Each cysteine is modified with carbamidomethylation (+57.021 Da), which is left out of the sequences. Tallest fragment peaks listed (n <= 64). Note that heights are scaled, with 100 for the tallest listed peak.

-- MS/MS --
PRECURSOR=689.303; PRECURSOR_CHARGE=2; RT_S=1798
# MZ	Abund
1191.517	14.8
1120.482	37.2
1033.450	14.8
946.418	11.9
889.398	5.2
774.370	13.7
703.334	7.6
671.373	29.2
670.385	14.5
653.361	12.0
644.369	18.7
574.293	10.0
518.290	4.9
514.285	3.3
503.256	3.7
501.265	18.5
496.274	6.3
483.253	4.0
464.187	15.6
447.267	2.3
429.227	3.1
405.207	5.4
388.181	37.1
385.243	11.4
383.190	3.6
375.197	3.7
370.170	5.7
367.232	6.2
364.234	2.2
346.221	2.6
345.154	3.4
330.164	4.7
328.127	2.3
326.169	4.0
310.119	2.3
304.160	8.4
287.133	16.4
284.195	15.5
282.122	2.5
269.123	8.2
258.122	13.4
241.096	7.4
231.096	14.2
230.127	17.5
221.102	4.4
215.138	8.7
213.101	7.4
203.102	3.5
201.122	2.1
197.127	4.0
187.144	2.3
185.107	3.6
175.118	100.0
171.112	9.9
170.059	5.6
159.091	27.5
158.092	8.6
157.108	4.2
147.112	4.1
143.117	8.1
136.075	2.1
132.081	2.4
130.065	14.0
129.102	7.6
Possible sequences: {"WASSGDAEAQAER": "99%"}
Explained intensity: 47%
Bond coverage: 12 of 12
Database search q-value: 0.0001
Protein match: Kelch-like protein 40 (Klhl40, Q9D783)
Position in protein: 201-213
Peak identities:
| m/z | ion |
|---|---|
| 157.108 | y1-H2O |
| 158.092 | y1-NH3 |
| 159.091 | imm. W |
| 175.118 | y1 |
| 230.127 | a2 |
| 258.122 | b2 |
| 287.133 | y2-NH3 |
| 304.160 | y2 |
| 345.154 | b3 |
| 375.197 | y3 |
| 503.256 | y4 |
| 574.293 | y5 |
| 703.334 | y6 |
| 774.370 | y7 |
| 889.398 | y8 |
| 946.418 | y9 |
| 1033.450 | y10 |
| 1120.482 | y11 |
| 1191.517 | y12 |

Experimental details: The sample derives from Mus musculus. Sample conditions: strain: C57BL/6J; material: quadriceps muscle; extract: multiplexed kinase inhibitor bead enrichment. The digest was prepared with trypsin. MS instrument: Q Exactive HF | fragmentation: HCD.